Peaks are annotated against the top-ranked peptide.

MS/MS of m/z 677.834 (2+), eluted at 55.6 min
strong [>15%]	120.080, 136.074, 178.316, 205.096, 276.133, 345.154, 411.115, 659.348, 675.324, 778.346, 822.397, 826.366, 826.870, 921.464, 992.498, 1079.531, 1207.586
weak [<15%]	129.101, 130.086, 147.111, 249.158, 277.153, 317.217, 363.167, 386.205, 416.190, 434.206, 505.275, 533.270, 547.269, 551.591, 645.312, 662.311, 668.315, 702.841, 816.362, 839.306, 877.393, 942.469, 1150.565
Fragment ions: y1 = 147.111, y3 = 317.217, y5 = 547.269, y6 = 675.324, y7 = 822.397, y8 = 921.464, y9 = 992.498, y10 = 1079.531, y11 = 1150.565, y12 = 1207.586, b2 = 205.096, b3 = 276.133, b4 = 363.167, b5 = 434.206, b6 = 533.270, y1-H2O = 129.101, y1-NH3 = 130.086, b4-H2O = 345.154, b5-H2O = 416.190, a6 = 505.275, imm. F = 120.080
ID: FGASAVFQDDVAK
Reliability: confident, 99%
PTMs: none | Chemical formula: C61H91N15O20 | Calculated mass: 1353.6565 Da | Matched intensity: 65% | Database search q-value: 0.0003 | Measured neutral mass: 1353.653 Da | Residues the ladder does not order: V11-A12

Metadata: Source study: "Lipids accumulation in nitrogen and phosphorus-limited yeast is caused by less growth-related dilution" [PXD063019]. Species in the dataset: Yarrowia lipolytica and Rhodotorula toruloides. Sample details: strain: IFO0880; material: cells; method: label-free data-dependent acquisition, Orbitrap Fusion Lumos. The protein sample was treated with trypsin for digestion. MS2 fragmentation method: HCD.